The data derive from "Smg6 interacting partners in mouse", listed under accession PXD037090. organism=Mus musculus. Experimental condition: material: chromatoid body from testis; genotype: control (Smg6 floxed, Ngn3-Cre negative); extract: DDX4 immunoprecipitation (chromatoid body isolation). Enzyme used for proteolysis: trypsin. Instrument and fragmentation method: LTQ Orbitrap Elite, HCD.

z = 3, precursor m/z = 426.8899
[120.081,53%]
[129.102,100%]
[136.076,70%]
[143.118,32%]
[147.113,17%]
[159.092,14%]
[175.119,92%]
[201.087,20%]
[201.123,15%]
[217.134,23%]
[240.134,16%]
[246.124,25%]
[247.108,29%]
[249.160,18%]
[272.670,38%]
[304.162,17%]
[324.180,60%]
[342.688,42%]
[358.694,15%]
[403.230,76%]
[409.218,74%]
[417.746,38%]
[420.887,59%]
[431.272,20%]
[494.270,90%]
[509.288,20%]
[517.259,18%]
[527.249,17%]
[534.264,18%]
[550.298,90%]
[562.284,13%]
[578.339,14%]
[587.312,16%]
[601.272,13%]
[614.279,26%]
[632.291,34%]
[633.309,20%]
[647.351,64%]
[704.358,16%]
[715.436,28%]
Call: QYGITGDNVRR
Confidence: near certain
Other contenders: none found
Modifications: none; Explained intensity: 30%; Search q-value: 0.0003; Protein match: CDK5 regulatory subunit-associated protein 3 (Cdk5rap3, Q99LM2); Protein positions: 167-177; Taxon: Mus musculus; Neutral mass: 1277.648 Da; Residues the ladder does not order: Q1-Y2, G3-I4, G6-D7, N8-R10
Ions assigned: 175.12 -> y1, 494.27 -> y9 2+, 409.22 -> y7 2+, 136.08 -> immonium Y, 420.89 -> prec-H2O 3+, 272.67 -> y4 2+, 358.69 -> y6 2+